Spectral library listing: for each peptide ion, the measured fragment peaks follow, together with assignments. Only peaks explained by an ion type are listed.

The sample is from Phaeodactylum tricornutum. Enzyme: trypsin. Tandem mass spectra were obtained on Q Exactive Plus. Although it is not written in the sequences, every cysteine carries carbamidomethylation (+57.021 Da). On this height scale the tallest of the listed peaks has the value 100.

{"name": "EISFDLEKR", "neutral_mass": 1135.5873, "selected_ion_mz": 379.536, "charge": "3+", "peak_mz": [84.0447, 84.0810, 86.0967, 88.0395, 102.0549, 112.0867, 120.0805, 158.0916, 175.1182, 201.1225, 207.1119, 215.1380, 217.0977, 225.1224, 235.1066, 243.1328, 263.1017, 273.1725, 286.1862, 303.2125, 322.1738, 330.6859, 350.1331, 404.2202, 432.2547, 545.3382, 642.3516, 643.3397, 660.3641, 807.4308], "intensity": [20, 2, 53, 2, 6, 2, 100, 4, 25, 6, 76, 15, 2, 4, 13, 2, 4, 5, 2, 20, 2, 11, 8, 12, 12, 18, 2, 3, 40, 2], "label": ["immonium E-H2O", "immonium K-NH3", "immonium L/I", "immonium D", "a1", "immonium R-NH3", "immonium F", "y1-NH3", "y1", "IS internal", "SF-CO internal", "a2", "SF-H2O internal", "b2-H2O", "SF internal", "b2", "FD internal", "y4^2+", "y2-NH3", "y2", "y5-NH3^2+", "y5^2+", "SFD internal", "y6^2+", "y3", "y4", "y5-H2O", "y5-NH3", "y5", "y6"]}
Est. probability: 0.99